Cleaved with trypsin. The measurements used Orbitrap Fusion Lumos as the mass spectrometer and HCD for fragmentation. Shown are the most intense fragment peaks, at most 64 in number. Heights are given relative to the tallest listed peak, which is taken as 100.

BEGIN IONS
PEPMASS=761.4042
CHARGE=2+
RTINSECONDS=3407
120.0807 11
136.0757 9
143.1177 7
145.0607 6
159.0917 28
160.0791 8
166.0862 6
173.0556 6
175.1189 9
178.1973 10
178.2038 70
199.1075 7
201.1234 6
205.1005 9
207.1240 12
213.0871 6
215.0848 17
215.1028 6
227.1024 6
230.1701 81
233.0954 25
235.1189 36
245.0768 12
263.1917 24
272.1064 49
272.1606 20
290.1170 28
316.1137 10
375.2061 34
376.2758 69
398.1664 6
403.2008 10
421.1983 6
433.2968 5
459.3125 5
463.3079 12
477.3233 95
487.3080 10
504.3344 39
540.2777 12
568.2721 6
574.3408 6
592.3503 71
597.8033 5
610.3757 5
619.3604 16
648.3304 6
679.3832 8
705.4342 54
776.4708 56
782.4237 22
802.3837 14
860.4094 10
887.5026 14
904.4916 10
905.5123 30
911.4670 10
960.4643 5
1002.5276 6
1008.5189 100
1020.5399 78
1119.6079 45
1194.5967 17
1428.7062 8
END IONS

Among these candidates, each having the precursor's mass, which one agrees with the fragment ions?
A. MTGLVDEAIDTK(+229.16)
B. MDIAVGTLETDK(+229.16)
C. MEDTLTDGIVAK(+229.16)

A, which is MTGLVDEAIDTK(+229.16). The number of matched b and y ions is 11 for A, 2 for B and 1 for C.

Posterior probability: 99%
Peak labels:
a2 205.1005
b2-H2O 215.0848
int. VD 215.1028
whole tag 230.1701
b2 233.0954
int. DE 245.0768
b3-H2O 272.1064
int. TGL 272.1606
b3 290.1170
int. DEA 316.1137
a4 375.2061
y1 376.2758
b4 403.2008
y2-H2O 459.3125
y2 477.3233
y3-H2O 574.3408
y3 592.3503
y4 705.4342
y5 776.4708
y6-H2O 887.5026
y6 905.5123
y7-H2O 1002.5276
y7 1020.5399
y8 1119.6079